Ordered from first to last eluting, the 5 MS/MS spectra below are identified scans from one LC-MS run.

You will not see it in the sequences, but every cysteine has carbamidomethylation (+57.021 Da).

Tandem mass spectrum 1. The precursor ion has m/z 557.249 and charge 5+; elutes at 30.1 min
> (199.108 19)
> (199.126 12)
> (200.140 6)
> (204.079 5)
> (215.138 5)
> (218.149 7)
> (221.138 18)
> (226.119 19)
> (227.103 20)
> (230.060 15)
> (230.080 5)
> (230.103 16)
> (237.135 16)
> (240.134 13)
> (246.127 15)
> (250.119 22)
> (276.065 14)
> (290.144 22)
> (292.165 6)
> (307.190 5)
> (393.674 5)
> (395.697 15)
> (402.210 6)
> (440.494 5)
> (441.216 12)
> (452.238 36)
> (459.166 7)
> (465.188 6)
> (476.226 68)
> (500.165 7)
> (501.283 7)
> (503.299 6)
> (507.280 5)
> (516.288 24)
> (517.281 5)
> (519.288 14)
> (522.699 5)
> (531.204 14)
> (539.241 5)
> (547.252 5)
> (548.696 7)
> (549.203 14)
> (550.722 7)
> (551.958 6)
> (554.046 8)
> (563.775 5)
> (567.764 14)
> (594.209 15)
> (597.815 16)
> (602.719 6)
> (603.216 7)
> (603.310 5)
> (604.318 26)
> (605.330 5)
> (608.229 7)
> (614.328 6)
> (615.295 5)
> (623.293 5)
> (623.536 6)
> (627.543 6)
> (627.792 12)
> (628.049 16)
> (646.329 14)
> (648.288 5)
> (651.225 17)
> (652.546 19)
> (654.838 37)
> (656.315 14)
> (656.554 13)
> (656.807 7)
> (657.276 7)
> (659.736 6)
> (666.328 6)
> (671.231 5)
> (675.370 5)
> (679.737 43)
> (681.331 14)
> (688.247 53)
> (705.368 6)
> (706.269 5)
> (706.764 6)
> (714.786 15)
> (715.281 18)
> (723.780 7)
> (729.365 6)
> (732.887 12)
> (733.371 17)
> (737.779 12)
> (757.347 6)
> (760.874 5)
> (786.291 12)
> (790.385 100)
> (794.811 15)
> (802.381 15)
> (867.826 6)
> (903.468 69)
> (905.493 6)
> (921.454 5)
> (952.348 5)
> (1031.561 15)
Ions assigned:
* 290.144 = y2 +DR
* 476.226 = y3 +W
* 604.318 = y4 +K
* 733.371 = y5 +E
* 790.385 = y6 +G
* 395.697 = y6^2
* 903.468 = y7 +I
* 452.238 = y7^2
* 1031.561 = y8 +K
* 516.288 = y8^2
* 597.815 = y9^2 +Y
* 654.838 = y10^2 +N
* 732.887 = y12^2 +GV
* 276.065 = b2 +CD
* 952.348 = b7
* 602.719 = b9^2 +HD
* 659.736 = b10^2 +N
* 688.247 = b11^2 +G
* 459.166 = b11^3
* 737.779 = b12^2 +V
* 794.811 = b13^2 +N
* 230.103 = y3-NH3^2
* 507.280 = y8-H2O^2
* 646.329 = y10-NH3^2
* 594.209 = b9-NH3^2
* 651.225 = b10-NH3^2
* 679.737 = b11-NH3^2
* 786.291 = b13-NH3^2
* 867.826 = b14-NH3^2
* 292.165 = int(YK)
* 603.216 = b9^2 isotope
Call: CDSSRWCHDNGVNYKIGEKWDR
Estimated confidence: firm, 99%
Measured neutral mass: 2781.209 Da

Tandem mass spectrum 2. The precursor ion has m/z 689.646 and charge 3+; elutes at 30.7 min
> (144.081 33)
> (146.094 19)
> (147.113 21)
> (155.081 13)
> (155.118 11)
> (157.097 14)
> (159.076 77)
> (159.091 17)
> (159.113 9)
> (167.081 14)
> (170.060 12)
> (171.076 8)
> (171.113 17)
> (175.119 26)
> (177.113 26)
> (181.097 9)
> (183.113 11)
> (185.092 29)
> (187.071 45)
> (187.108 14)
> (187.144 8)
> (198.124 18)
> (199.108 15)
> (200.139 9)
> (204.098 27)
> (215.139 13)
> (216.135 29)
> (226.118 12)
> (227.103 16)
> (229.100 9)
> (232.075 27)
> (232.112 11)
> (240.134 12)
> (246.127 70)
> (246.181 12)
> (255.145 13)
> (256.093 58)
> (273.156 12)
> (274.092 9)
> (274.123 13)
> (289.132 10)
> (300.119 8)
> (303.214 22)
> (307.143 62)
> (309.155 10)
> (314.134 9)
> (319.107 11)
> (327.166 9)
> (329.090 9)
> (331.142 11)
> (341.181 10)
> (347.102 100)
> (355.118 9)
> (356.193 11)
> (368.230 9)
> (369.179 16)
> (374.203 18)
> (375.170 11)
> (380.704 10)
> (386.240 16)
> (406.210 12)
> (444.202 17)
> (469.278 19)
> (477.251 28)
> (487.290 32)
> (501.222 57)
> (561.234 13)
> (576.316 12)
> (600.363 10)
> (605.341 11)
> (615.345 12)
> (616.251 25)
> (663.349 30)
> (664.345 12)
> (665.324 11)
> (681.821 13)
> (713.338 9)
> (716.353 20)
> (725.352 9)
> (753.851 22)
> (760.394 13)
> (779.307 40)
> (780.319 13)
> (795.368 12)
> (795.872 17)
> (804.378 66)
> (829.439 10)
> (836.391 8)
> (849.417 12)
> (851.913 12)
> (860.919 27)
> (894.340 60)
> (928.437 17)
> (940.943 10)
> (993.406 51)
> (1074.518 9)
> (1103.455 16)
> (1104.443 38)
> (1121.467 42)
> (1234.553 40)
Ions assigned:
* 147.113 = y1 +K
* 307.143 = y2 +C
* 444.202 = y3 +H
* 501.222 = y4 +G
* 616.251 = y5 +D
* 779.307 = y6 +Y
* 894.340 = y7 +D
* 993.406 = y8 +V
* 1121.467 = y9 +Q
* 1234.553 = y10 +I
* 681.821 = y11^2 +K
* 753.851 = y13^2 +GS
* 804.378 = y14^2 +T
* 860.919 = y15^2 +L
* 940.943 = y16^2 +C
* 187.071 = b2 +DA
* 347.102 = b3 +C
* 561.234 = b5 +LT
* 1074.518 = b10
* 289.132 = y2-H2O
* 300.119 = y5-NH3^2
* 1103.455 = y9-H2O
* 1104.443 = y9-NH3
* 795.368 = y14-H2O^2
* 795.872 = y14-NH3^2
* 851.913 = y15-H2O^2
* 329.090 = b3-H2O
* 159.076 = a2
* 319.107 = a3
* 187.144 = int(LT-CO)
* 198.124 = int(SK-H2O)
* 215.139 = int(LT)
* 216.135 = int(SK)
* 232.075 = int(AC)
* 246.127 = int(CL-CO)
* 255.145 = int(GSK-H2O)
* 273.156 = int(GSK)
* 274.123 = int(CL)
* 355.118 = int(GHC)
* 374.203 = int(TGSK)
* 375.170 = int(CLT)
* 386.240 = int(GSKI)
Call: DACLTGSKIQVDYDGHCK
Estimated confidence: firm, 99%
Measured neutral mass: 2065.916 Da

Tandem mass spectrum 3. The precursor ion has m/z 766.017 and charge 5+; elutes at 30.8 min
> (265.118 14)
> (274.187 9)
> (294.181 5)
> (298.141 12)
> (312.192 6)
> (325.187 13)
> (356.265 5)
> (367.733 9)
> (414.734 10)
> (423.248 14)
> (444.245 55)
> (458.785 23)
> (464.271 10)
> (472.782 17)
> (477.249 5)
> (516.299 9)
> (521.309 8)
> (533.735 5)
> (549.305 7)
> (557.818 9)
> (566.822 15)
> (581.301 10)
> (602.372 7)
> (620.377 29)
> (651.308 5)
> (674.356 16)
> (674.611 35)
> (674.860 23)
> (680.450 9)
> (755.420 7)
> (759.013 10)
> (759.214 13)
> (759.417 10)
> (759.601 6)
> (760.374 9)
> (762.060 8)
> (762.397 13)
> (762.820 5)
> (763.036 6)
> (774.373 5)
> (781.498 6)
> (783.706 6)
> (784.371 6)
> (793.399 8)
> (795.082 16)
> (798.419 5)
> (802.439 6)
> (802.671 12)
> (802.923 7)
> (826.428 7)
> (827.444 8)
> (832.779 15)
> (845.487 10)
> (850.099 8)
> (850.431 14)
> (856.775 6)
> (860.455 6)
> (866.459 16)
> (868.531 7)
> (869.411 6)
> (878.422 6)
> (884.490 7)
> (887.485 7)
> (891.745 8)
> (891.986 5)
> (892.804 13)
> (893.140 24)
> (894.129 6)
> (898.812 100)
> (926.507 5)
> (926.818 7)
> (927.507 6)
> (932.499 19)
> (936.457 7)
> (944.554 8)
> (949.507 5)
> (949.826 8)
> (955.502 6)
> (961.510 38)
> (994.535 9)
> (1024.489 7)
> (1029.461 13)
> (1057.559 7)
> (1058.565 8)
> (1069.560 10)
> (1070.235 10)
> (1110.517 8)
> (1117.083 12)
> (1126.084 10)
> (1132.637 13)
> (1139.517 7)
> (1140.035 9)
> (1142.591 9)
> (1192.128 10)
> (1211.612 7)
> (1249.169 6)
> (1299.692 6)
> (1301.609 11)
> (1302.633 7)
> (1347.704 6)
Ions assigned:
* 444.245 = y4
* 581.301 = y5 +H
* 1029.461 = y8 +CCK
* 1301.609 = y11 +GSK
* 651.308 = y11^2
* 793.399 = y14^2 +GKV
* 1142.591 = y20^2
* 762.060 = y20^3
* 1192.128 = y21^2 +V
* 795.082 = y21^3
* 832.779 = y22^3 +L
* 866.459 = y23^3 +T
* 1347.704 = y24^2 +P
* 898.812 = y24^3
* 932.499 = y25^3 +T
* 961.510 = y26^3 +S
* 994.535 = y27^3 +V
* 1069.560 = y29^3 +PQ
* 265.118 = b2 +YT
* 521.309 = b4 +KK
* 620.377 = b5 +V
* 845.487 = b7 +PQ
* 423.248 = b7^2
* 944.554 = b8 +V
* 472.782 = b8^2
* 516.299 = b9^2 +S
* 1132.637 = b10 +T
* 566.822 = b10^2
* 602.372 = b5-H2O
* 414.734 = b7-NH3^2
* 464.271 = b8-NH3^2
* 557.818 = b10-H2O^2
* 294.181 = int(PTL-H2O)
* 298.141 = int(PEA)
* 312.192 = int(PTL)
* 325.187 = int(VPQ)
* 356.265 = int(KKV)
* 762.397 = y20^3 isotope
Call: YTKKVPQVSTPTLVEVSRNLGKVGSKCCKHPEAK
Estimated confidence: good, 90%
Measured neutral mass: 3825.049 Da

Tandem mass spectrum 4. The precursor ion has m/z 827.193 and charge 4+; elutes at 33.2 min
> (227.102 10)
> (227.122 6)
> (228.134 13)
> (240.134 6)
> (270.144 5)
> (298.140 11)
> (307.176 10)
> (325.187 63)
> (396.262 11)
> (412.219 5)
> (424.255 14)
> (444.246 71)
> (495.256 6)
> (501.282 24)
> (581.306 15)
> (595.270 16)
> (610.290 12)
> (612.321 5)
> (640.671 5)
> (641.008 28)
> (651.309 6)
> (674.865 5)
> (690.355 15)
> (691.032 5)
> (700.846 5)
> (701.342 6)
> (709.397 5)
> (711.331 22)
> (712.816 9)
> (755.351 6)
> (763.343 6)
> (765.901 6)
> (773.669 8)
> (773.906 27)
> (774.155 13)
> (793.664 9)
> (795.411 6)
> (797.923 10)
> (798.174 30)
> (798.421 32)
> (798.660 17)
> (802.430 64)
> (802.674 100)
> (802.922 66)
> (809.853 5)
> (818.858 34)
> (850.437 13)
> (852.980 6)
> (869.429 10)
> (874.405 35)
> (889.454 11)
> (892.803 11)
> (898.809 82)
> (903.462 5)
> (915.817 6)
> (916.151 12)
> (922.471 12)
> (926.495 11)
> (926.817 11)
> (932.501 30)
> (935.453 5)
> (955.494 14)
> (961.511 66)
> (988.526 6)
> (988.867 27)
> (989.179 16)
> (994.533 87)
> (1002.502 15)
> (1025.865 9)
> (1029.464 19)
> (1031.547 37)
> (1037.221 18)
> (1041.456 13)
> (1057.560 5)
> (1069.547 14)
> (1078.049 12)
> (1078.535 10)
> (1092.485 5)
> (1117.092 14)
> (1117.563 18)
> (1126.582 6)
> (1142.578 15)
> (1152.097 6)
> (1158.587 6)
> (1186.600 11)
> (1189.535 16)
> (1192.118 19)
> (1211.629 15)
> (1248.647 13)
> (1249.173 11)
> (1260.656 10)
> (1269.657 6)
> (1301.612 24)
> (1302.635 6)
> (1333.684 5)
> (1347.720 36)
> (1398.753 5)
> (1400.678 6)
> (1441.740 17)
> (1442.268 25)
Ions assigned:
* 444.246 = y4
* 581.306 = y5 +H
* 869.429 = y7 +CK
* 1029.464 = y8 +C
* 1301.612 = y11 +GSK
* 651.309 = y11^2
* 1400.678 = y12 +V
* 700.846 = y12^2
* 1078.049 = y19^2
* 1142.578 = y20^2 +E
* 1192.118 = y21^2 +V
* 1248.647 = y22^2 +L
* 1347.720 = y24^2 +PT
* 898.809 = y24^3
* 932.501 = y25^3 +T
* 1441.740 = y26^2 +S
* 961.511 = y26^3
* 994.533 = y27^3 +V
* 1037.221 = y28^3 +Q
* 1069.547 = y29^3 +P
* 802.430 = y29^4
* 325.187 = b3 +VPQ
* 424.255 = b4 +V
* 709.397 = b7 +STP
* 307.176 = b3-H2O
* 396.262 = a4
* 298.140 = int(PEA)
* 412.219 = int(PQVS)
* 701.342 = y12^2 isotope
* 802.674 = y29^4 isotope
* 802.922 = y29^4 2nd isotope
Call: VPQVSTPTLVEVSRNLGKVGSKCCKHPEAK
Estimated confidence: firm, 99%
Measured neutral mass: 3304.743 Da

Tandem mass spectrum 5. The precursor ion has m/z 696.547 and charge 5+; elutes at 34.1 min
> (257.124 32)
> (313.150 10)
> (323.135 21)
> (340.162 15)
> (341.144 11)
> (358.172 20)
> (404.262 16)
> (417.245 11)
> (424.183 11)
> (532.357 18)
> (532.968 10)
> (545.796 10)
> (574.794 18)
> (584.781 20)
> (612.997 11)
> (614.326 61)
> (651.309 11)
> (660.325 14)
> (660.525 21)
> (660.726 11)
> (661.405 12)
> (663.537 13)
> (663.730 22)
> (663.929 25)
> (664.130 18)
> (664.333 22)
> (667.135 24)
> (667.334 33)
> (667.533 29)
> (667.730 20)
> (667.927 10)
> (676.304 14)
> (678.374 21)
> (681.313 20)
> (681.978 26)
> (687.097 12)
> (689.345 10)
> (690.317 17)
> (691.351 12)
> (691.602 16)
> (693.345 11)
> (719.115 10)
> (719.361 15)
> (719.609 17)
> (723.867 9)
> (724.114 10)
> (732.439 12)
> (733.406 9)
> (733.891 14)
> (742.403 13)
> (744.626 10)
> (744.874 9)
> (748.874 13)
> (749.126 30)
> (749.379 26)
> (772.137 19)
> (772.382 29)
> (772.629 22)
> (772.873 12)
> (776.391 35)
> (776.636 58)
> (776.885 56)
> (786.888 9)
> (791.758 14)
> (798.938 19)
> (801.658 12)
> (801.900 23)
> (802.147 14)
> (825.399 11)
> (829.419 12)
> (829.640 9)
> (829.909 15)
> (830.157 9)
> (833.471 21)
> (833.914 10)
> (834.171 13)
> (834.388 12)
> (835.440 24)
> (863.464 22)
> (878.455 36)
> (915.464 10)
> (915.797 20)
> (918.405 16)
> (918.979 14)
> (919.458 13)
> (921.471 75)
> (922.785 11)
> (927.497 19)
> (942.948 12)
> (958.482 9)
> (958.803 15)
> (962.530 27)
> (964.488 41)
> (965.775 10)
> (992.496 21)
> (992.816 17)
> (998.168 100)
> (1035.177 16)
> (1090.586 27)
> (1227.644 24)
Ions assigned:
* 404.262 = y3 +TKR
* 532.357 = y4 +K
* 661.405 = y5 +E
* 732.439 = y6 +A
* 417.245 = y7^2 +T
* 962.530 = y8 +E
* 1090.586 = y9 +Q
* 545.796 = y9^2
* 1227.644 = y10 +H
* 614.326 = y10^2
* 678.374 = y11^2 +K
* 742.403 = y12^2 +Q
* 798.938 = y13^2 +L
* 532.968 = y13^3
* 863.464 = y14^2 +E
* 927.497 = y15^2 +Q
* 791.758 = y19^3
* 835.440 = y20^3 +M
* 878.455 = y21^3 +E
* 921.471 = y22^3 +E
* 964.488 = y23^3 +E
* 998.168 = y24^3 +T
* 257.124 = b3 +GAQ
* 358.172 = b4 +T
* 733.891 = y12-NH3^2
* 918.979 = y15-NH3^2
* 340.162 = b4-H2O
* 341.144 = b4-NH3
Call: GAQTQTEEEMTRYVQELQKHQETAEKTKR via the M+1 peak
Estimated confidence: good, 90%
Measured neutral mass: 3477.699 Da (M+1 peak)

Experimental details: Sample organism: Homo sapiens. Conditions of this sample: strain: primary adipose-derived stem cells; medium: StemPro E8 serum- and albumin-free medium; time: 24 h preconditioning; method: nanoUPLC C18 reversed phase, Q Exactive Plus, positive mode, label-free. Cleaved with trypsin. Which fragmentation method? HCD.